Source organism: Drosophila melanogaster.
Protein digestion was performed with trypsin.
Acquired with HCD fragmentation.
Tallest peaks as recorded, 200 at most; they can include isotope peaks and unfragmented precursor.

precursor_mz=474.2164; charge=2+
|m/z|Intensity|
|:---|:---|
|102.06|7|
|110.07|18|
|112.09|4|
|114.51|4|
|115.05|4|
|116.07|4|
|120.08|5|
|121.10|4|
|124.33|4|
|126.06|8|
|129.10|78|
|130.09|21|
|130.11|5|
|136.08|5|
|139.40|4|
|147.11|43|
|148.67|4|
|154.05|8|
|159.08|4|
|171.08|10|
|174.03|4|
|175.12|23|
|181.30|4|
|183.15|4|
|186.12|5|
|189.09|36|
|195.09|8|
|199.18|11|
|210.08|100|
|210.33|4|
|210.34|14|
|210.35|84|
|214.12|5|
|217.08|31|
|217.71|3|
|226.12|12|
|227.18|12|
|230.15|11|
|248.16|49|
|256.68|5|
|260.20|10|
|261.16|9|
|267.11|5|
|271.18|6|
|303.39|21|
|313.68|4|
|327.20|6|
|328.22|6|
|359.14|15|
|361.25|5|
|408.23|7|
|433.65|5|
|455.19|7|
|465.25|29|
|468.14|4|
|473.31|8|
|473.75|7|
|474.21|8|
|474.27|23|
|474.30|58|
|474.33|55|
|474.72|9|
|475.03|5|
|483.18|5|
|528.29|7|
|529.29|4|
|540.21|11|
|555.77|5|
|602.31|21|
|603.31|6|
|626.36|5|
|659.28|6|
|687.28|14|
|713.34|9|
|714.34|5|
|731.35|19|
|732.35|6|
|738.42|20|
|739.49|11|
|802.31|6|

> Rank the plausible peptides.
SEEHGFNK [0.99]

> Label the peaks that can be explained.
ion	m/z
y1-18	129.10
y1	147.11
a2	189.09
b2	217.08
y4	465.25
y1-17	130.09
y5	602.31
y6	731.35
immonium H	110.07
b6	687.28
b5	540.21
y2	261.16
y6-18	713.34
y3	408.23
a4	455.19
immonium E	102.06
y6 13C	732.35
a6	659.28
y5 13C	603.31
y1-18 13C	130.11
b4	483.18
y6-18 13C	714.34
immonium F	120.08

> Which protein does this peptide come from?
ATP-dependent zinc metalloprotease YME1L (YME1L, F3YDF1), residues 217 to 224.

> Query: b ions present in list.
b2, b4, b5 and b6.

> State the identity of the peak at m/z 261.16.
m/z: 261.16 | Ion: y2 | Description: the last 2 residues (NK), charge 1+